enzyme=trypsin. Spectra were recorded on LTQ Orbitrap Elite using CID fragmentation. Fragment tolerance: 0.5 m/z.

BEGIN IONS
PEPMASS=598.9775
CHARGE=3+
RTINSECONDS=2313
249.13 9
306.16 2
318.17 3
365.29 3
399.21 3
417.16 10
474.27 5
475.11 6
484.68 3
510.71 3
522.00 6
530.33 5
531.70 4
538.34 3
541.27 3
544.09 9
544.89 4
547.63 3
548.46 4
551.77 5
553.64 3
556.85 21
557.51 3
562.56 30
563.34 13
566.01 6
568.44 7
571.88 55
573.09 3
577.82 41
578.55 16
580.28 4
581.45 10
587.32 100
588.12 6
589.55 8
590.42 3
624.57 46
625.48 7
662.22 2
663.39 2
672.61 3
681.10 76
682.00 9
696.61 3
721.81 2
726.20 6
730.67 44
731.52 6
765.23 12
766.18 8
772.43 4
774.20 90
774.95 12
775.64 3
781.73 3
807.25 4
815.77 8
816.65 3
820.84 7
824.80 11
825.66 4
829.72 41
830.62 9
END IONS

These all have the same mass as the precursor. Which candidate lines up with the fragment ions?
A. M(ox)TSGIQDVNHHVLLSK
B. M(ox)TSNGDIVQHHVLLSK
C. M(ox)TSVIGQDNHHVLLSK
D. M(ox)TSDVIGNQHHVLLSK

Choice C, M(ox)TSVIGQDNHHVLLSK. Matched b and y ions: 9 for A, 9 for B, 12 for C and 10 for D.

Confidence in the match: almost certain, 99%
Peaks accounted for: 249.13 = b2, 417.16 = b4-H2O or y7++, 624.57 = y11++, 681.10 = y12++, 730.67 = y13++, 774.20 = y14++, 824.80 = y15++ or b15++